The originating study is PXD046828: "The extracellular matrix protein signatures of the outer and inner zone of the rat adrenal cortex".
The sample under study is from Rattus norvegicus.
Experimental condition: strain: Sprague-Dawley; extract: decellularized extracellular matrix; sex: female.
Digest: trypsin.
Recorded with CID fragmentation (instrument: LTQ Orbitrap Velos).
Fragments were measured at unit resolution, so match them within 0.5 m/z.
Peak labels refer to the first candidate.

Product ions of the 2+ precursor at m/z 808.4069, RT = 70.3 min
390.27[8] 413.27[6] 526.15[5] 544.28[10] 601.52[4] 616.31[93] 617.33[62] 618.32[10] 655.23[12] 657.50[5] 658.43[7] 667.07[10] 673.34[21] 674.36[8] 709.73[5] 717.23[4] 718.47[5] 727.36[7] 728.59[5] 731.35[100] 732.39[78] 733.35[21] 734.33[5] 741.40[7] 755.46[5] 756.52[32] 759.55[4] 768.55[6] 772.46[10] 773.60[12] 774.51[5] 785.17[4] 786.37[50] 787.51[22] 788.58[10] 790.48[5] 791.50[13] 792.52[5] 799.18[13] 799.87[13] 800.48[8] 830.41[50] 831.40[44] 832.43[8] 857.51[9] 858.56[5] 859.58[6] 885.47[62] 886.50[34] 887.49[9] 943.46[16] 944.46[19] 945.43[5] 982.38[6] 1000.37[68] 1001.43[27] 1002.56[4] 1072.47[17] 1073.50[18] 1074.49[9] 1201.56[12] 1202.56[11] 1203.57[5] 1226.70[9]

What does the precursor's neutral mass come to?
The calculation (m/z − 1.00728) × 2 returns 1614.799 Da.

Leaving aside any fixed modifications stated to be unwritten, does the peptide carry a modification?
No, none to report.

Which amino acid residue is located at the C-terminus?
Arginine, i.e. R.

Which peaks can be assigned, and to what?
390.27 [y3], 526.15 [b5-H2O], 544.28 [b5], 601.52 [y10²⁺], 616.31 [y5], 655.23 [b6-H2O], 673.34 [b6], 674.36 [b6+i], 731.35 [y6], 786.37 [b7], 787.51 [b7+i], 830.41 [y7], 857.51 [a8], 885.47 [b8], 886.50 [b8+i], 943.46 [y8], 1000.37 [b9], 1001.43 [b9+i], 1072.47 [y9], 1201.56 [y10], 1202.56 [y10+i], 1226.70 [b11]

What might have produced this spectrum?
LGMLEEIVDPESQR - 99%